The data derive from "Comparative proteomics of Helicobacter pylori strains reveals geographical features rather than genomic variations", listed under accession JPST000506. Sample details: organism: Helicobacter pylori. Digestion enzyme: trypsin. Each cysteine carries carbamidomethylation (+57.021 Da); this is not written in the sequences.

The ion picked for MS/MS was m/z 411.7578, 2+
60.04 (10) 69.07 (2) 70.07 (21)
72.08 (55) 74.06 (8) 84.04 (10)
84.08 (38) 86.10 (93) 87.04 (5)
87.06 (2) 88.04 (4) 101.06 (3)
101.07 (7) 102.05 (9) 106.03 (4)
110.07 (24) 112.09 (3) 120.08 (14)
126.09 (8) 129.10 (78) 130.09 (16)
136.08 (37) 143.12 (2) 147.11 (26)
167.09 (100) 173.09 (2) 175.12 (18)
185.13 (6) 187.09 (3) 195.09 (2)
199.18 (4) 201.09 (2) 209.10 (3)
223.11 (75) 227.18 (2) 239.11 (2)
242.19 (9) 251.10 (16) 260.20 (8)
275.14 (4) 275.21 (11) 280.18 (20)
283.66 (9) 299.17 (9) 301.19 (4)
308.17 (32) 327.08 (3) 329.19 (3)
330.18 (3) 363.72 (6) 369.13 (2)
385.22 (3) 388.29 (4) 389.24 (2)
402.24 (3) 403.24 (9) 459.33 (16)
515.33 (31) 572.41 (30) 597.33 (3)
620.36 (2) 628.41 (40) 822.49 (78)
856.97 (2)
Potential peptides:
- SYIALKK (prob. 0.95)
Mods: none
Measured neutral mass: 821.501 Da
Residues whose order the peaks leave open: S1-Y2
Marked peaks: 60.04: a1 | 84.08: immonium K-NH3 | 86.10: immonium L/I | 129.10: y1-H2O | 130.09: y1-NH3 | 136.08: immonium Y | 147.11: y1 | 223.11: a2 | 251.10: b2 | 275.21: y2 | 388.29: y3 | 403.24: precursor-NH3²⁺ | 459.33: y4 | 572.41: y5